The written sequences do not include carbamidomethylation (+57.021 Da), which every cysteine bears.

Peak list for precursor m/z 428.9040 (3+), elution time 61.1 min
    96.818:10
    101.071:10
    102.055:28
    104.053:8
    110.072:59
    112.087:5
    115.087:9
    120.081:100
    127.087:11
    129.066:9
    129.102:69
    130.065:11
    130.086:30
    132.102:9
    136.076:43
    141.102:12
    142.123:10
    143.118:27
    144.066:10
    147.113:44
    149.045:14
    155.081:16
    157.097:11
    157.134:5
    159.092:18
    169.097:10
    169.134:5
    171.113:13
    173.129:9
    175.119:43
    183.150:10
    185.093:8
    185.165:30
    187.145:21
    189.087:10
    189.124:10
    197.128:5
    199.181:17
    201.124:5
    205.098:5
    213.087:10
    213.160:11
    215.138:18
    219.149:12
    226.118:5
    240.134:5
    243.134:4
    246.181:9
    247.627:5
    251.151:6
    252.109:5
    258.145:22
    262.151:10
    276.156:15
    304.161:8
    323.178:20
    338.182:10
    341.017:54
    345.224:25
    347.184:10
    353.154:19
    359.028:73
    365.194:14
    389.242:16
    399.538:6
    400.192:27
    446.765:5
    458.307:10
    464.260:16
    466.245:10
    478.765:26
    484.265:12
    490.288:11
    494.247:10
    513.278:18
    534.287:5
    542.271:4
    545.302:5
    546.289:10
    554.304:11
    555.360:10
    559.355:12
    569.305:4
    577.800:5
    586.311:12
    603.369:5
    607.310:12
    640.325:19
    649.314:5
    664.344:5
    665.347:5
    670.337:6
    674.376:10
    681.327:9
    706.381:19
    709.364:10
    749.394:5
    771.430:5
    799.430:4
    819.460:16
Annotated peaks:
y1 +K	147.11
y2 +E	276.16
y3 +I	389.24
y5 +AM[Oxidation]	607.31
y5++	304.16
y6 +V	706.38
y7 +L	819.46
y8++ +H	478.77
y10++ +TN	586.31
b2 +IT	215.14
b4 +NH	466.25
y1-H2O	129.10
y1-NH3	130.09
y2-H2O	258.15
y8-CH4SO++	446.77
y10-NH3++	577.80
b2-H2O	197.13
a2	187.15
int TNH	353.15
int NHL	365.19
int NHLV	464.26
E immonium	102.06
M immonium	104.05
H immonium	110.07
Best candidate: ITNHLVAM[Oxidation]IEK (99%)
Formula: C56H97N15O17S
Monoisotopic mass: 1283.6908 Da
Mass error: -0.5 ppm
Explained intensity: 33%
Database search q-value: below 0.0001
Organism: Escherichia coli
Neutral mass: 1283.690 Da

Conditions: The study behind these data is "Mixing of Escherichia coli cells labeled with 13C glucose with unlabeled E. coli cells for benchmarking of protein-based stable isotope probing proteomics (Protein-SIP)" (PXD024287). The biological source of the sample is Escherichia coli. Experimental condition: strain: K-12; material: cell pellet; medium: M9 minimal medium with glucose. Proteins were proteolysed with trypsin. The measurements used Q Exactive Plus as the mass spectrometer and HCD for fragmentation.